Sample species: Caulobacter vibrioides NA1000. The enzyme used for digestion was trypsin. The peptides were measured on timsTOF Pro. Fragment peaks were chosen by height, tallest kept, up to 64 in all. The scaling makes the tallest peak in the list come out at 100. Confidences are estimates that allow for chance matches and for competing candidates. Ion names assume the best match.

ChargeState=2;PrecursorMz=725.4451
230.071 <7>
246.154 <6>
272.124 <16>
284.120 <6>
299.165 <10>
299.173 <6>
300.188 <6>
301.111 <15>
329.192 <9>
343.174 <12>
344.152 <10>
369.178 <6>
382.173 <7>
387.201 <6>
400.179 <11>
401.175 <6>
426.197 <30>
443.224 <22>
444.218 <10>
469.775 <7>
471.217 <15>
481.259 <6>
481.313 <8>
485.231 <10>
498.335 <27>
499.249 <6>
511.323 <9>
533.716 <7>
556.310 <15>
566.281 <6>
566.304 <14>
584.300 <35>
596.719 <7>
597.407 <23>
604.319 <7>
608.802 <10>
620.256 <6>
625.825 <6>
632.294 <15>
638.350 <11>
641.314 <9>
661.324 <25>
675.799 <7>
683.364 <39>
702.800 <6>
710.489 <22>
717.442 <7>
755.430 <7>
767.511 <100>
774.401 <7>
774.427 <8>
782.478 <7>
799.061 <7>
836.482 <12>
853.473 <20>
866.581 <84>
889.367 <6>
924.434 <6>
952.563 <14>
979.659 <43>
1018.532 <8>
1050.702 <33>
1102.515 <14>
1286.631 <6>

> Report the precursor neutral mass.
Using (m/z − 1.00728) × 2, the mass is 1448.876 Da.

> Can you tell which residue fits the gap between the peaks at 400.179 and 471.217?
Peak-to-peak difference 71.038; matches alanine (A), residue mass 71.037.

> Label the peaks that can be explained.
- 301.11: b4
- 382.17: b5-H2O
- 400.18: b5
- 443.22: a6
- 471.22: b6
- 481.31: y4-NH3
- 498.34: y4
- 556.31: a7
- 566.30: b7-H2O
- 584.30: b7
- 597.41: y5
- 683.36: b8
- 710.49: y6
- 767.51: y7
- 853.47: b10
- 866.58: y8
- 952.56: b11
- 979.66: y9
- 1050.70: y10

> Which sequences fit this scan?
  GDGAVALVGLVPLLR	99%

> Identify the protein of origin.
GumN superfamily protein (CCNA_00734, A0A0H3C655), residues 263 to 277.

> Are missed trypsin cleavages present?
No.

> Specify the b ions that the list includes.
b4, b5, b6, b7, b8, b10 and b11.